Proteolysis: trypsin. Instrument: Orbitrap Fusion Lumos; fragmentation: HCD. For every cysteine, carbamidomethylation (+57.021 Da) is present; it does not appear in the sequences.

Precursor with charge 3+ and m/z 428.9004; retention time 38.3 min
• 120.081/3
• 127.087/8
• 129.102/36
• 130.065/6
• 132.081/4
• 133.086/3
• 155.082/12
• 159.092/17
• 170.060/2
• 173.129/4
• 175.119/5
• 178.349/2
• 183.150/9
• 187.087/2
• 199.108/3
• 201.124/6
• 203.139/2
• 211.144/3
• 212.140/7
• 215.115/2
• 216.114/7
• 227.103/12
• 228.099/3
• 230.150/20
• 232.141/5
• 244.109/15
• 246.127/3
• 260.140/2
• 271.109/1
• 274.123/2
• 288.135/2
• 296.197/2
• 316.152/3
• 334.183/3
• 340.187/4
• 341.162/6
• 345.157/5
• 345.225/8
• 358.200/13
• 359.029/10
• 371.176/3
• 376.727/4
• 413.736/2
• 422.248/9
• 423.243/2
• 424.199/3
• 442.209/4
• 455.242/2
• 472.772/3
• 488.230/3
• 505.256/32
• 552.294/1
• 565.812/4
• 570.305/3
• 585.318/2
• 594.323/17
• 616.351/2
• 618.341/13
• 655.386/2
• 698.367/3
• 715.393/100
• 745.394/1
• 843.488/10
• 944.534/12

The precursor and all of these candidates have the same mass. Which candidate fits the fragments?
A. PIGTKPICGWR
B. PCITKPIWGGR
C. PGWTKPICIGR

PGWTKPICIGR, choice C.

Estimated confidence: very strong
Ions assigned: a2 at 127.087, b2 at 155.082, imm W at 159.092, y1 at 175.119, internal PI-28 at 183.150, internal PI at 211.144, internal TK-18 at 212.140, y2-17 at 215.115, internal GW-28 at 216.114, internal TK at 230.150, y2 at 232.141, internal GW at 244.109, internal IC-28 at 246.127, internal WT-28 at 260.140, internal IC at 274.123, internal WT at 288.135, b6^2+ at 334.183, b3 at 341.162, internal GWT at 345.157, y3 at 345.225, y6^2+ at 358.200, internal PIC at 371.176, y7-17^2+ at 413.736, y7^2+ at 422.248, b4-18 at 424.199, b4 at 442.209, y8^2+ at 472.772, y4-17 at 488.230, y4 at 505.256, b5-18 at 552.294, y9^2+ at 565.812, b5 at 570.305, y10-18^2+ at 585.318, y10^2+ at 594.323, y5 at 618.341, y6-17 at 698.367, y6 at 715.393, y7 at 843.488, y8 at 944.534